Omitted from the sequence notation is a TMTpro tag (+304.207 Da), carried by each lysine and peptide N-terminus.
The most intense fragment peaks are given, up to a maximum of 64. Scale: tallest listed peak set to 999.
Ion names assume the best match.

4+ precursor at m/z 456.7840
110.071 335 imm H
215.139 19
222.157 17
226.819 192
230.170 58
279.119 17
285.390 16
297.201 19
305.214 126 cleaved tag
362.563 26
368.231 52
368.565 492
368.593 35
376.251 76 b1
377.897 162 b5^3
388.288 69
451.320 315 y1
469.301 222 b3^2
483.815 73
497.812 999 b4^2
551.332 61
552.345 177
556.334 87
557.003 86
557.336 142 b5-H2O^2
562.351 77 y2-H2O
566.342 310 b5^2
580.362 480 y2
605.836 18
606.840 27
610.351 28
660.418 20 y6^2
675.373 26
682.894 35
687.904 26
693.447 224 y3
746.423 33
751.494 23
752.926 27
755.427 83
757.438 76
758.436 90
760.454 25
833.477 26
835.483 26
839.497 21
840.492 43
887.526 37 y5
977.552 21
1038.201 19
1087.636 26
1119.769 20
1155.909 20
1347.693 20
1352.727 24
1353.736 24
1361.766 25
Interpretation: AEKGHLEK [near certain]
Formula: C63[13C]21H141N15[15N]6O22 | Share of listed intensity explained: 60% | Protein: Large ribosomal subunit protein uL3 (rplC, Q6MJ15) | Location: 77-84 | Order not fixed by the main ion series: none

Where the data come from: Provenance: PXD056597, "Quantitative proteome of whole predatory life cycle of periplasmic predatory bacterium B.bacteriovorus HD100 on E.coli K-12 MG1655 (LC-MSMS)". The sample under study is from Bdellovibrio bacteriovorus HD100. The sample: strain: HD100 and K-12 MG1655; material: cell pellet; genotype: wild type; medium: Ca/HEPES buffer. The protease used was trypsin. Data were collected on Orbitrap Fusion Lumos.